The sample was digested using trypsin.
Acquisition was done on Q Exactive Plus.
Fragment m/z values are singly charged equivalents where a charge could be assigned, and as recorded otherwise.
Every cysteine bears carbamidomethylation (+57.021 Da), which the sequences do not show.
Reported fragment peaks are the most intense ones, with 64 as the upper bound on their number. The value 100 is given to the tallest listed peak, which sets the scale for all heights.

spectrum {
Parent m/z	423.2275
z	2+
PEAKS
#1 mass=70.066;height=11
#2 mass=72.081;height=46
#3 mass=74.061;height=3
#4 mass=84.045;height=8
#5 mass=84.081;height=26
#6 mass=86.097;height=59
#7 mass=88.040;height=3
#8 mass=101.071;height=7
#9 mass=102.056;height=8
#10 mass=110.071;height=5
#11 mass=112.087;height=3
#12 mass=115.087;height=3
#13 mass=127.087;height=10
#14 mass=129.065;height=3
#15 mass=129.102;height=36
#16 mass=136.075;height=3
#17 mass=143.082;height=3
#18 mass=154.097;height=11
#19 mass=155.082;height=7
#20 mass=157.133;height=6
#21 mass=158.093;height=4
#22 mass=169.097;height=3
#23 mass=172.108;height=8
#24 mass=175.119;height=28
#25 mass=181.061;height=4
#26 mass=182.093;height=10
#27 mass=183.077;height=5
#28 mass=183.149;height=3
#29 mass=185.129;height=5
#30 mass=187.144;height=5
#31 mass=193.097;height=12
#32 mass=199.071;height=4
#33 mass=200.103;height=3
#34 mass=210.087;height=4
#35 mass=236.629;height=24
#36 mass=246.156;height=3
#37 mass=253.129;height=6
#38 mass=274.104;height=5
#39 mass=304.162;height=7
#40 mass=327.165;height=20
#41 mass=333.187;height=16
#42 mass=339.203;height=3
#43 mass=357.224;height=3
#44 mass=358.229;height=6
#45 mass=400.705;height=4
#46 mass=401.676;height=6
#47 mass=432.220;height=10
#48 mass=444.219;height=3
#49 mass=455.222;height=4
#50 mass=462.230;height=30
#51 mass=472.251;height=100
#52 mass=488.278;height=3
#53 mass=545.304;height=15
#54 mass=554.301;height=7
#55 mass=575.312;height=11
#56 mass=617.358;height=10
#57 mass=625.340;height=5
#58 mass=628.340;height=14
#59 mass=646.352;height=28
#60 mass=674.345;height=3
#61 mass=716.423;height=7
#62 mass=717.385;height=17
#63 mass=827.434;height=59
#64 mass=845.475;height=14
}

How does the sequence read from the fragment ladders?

Neutral mass 844.440 Da (precursor m/z 423.2275, 2+).

The y series goes from the C-terminus, and its starting value is water plus a proton (19.018):
y1 175.119: +156.101 = R
y2 246.156: +71.037 = A
y3 333.187: +87.031 = S
y4 462.230: +129.043 = E
y5 575.312: +113.082 = L/I
y6 646.352: +71.040 = A
y7 717.385: +71.033 = A
Delta mass, final y ion to intact peptide (MH+): 128.06 = Q

Record: peptide QAALESAR, matched; mass 844.440 Da, calculated. These steps cannot tell L from I.

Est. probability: 99%
Marked peaks: y1 at 175.119, y2 at 246.156, y3 at 333.187, y4 at 462.230, y5 at 575.312, y6 at 646.352, y7 at 717.385, b2 at 200.103, y1-NH3 at 158.093, y4-H2O at 444.219, y6-H2O at 628.340, b2-H2O at 182.093, b2-NH3 at 183.077, b3-H2O at 253.129, a1 at 101.071, a2 at 172.108, E-H2O immonium at 84.045, L/I immonium at 86.097, E immonium at 102.056, R-NH3 immonium at 112.087